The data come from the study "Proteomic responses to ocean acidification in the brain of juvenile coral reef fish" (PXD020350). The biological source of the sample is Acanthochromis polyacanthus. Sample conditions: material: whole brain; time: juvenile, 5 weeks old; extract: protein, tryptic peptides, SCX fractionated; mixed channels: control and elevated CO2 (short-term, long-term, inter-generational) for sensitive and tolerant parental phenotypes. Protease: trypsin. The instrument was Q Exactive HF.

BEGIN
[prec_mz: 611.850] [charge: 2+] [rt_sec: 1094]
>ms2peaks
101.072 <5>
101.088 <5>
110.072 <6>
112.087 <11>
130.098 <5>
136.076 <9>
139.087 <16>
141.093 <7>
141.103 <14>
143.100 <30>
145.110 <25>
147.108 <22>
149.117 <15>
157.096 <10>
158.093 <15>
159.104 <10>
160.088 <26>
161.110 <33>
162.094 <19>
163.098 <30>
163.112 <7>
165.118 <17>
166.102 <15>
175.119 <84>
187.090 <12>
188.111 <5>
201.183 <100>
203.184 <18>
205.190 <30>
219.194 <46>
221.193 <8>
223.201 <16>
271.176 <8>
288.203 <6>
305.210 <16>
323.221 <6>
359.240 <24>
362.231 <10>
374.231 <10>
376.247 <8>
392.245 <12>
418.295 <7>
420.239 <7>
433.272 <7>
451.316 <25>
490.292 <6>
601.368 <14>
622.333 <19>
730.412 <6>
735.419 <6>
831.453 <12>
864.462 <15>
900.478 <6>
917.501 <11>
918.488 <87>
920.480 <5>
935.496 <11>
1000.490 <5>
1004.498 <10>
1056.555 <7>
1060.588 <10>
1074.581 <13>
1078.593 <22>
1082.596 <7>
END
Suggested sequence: (+304.21)-STEIEALR (confidence 0.99)
Calculated mass: 1221.6872 Da
Explained intensity: 24%
From protein: Neuronal intermediate filament family member 2 (A0A3Q1G6P4)
Observed mass: 1221.685 Da
Stretches of unproven order: none
Fragment annotation: 112.087 imm R-NH3; 158.093 y(1)-NH3+; 175.119 y(1)+; 271.176 y(2)-NH3+; 288.203 y(2)+; 305.210 cleaved tag; 359.240 y(3)+; 392.245 b(1)+; 601.368 y(5)+; 622.333 b(3)+; 730.412 y(6)+; 735.419 b(4)+; 831.453 y(7)+; 864.462 b(5)+; 935.496 b(6)+